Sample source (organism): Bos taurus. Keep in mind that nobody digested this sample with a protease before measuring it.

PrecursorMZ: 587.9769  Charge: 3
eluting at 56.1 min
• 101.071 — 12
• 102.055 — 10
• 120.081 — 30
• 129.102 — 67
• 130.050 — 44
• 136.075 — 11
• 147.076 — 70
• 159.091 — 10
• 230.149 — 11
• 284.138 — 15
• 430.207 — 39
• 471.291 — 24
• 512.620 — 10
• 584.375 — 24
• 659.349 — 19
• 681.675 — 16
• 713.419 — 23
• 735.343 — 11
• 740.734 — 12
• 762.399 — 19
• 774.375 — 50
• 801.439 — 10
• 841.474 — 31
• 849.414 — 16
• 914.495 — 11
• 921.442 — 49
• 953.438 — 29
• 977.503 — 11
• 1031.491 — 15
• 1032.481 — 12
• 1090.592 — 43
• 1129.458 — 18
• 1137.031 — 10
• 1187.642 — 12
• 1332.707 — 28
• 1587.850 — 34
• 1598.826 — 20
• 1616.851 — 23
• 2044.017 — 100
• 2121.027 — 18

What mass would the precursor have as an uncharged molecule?
Applying (m/z − 1.00728) × 3 yields 1760.909 Da.

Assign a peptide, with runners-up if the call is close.
1. TKQLLEQFDKTPWQ, probability 99%

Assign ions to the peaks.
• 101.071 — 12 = Imm-Q
• 102.055 — 10 = Imm-E
• 120.081 — 30 = Imm-F
• 129.102 — 67 = ?
• 130.050 — 44 = y1-NH3
• 136.075 — 11 = ?
• 147.076 — 70 = y1
• 159.091 — 10 = Imm-W
• 230.149 — 11 = b2
• 284.138 — 15 = internal PW
• 430.207 — 39 = y3
• 471.291 — 24 = b4
• 512.620 — 10 = ?
• 584.375 — 24 = b5
• 659.349 — 19 = y5
• 681.675 — 16 = ?
• 713.419 — 23 = b6
• 735.343 — 11 = ?
• 740.734 — 12 = ?
• 762.399 — 19 = ?
• 774.375 — 50 = y6
• 801.439 — 10 = ?
• 841.474 — 31 = b7
• 849.414 — 16 = ?
• 914.495 — 11 = ?
• 921.442 — 49 = y7
• 953.438 — 29 = ?
• 977.503 — 11 = ?
• 1031.491 — 15 = y8-H2O
• 1032.481 — 12 = y8-NH3
• 1090.592 — 43 = ?
• 1129.458 — 18 = ?
• 1137.031 — 10 = ?
• 1187.642 — 12 = ?
• 1332.707 — 28 = b11
• 1587.850 — 34 = ?
• 1598.826 — 20 = b13-NH3
• 1616.851 — 23 = ?
• 2044.017 — 100 = ?
• 2121.027 — 18 = ?

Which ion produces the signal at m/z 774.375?
The peak at m/z 774.375 is y6: the last 6 residues (DKTPWQ), charge 1+.

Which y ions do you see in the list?
y1, y3, y5, y6 and y7.